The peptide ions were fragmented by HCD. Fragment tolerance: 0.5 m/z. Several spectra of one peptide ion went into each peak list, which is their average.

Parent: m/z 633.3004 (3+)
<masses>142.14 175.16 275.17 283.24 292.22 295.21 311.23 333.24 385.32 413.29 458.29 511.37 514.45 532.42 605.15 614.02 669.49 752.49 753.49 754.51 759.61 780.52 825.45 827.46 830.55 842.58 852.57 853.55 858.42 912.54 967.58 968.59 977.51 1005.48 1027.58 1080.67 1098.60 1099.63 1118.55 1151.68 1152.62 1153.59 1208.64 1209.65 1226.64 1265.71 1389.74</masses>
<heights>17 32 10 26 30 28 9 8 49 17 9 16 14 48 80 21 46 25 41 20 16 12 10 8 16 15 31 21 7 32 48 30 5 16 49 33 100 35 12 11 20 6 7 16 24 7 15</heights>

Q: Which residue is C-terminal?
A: R, that is, arginine.

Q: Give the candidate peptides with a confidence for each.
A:
- DVFFYQADDQHFIPR [0.99]

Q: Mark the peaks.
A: y1 (175.16), y3 (385.32), y11-18^3+ or y11-17^3+ (458.29), y8^2+ (514.45), y4 (532.42), y10^2+ (614.02), y5 (669.49), y6-17 (780.52), y13^2+ (842.58), y7 (912.54), y8 (1027.58), y9 (1098.60), y9 iso1 (1099.63), y10-18 (1208.64), y10-17 (1209.65), y10 (1226.64), y11 (1389.74)